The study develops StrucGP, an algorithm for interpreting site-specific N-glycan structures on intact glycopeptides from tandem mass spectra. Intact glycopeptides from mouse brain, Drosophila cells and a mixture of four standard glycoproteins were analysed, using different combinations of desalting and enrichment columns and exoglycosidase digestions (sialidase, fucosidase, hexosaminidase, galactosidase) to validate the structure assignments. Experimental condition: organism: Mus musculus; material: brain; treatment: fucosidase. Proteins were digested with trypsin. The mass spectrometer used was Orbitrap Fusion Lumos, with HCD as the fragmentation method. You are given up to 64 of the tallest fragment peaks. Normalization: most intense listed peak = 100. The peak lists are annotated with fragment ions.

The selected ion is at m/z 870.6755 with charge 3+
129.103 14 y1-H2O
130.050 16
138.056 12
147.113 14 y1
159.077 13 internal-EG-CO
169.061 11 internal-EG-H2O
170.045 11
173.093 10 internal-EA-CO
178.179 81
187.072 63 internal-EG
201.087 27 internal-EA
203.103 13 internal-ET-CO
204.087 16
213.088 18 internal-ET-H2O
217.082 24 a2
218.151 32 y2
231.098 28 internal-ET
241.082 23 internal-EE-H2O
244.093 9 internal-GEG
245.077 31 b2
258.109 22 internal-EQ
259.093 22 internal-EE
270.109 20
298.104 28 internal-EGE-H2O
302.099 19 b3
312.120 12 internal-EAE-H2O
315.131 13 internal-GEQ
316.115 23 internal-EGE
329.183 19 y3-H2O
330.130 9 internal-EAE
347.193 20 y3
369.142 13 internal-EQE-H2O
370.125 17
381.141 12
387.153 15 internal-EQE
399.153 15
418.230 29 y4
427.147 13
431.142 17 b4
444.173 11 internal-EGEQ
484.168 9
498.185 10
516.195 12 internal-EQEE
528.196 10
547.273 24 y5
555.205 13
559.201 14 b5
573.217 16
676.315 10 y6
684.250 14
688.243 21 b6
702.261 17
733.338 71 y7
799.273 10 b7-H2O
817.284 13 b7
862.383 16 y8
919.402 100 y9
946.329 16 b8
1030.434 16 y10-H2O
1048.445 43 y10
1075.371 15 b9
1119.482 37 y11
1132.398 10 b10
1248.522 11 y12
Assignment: DEGEQEEEEGETEAEGEGEEAEAK 0.99
Modified residues: none
Theoretical neutral mass: 2608.9896 Da
Precursor error: +5.8 ppm
Bond coverage: 21 of 23
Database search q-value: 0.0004
From protein: Neurofilament medium polypeptide (Nefm, P08553)
Species: Mus musculus
Observed mass: 2609.005 Da
Order not fixed by the main ion series: D1-E2, E11-T12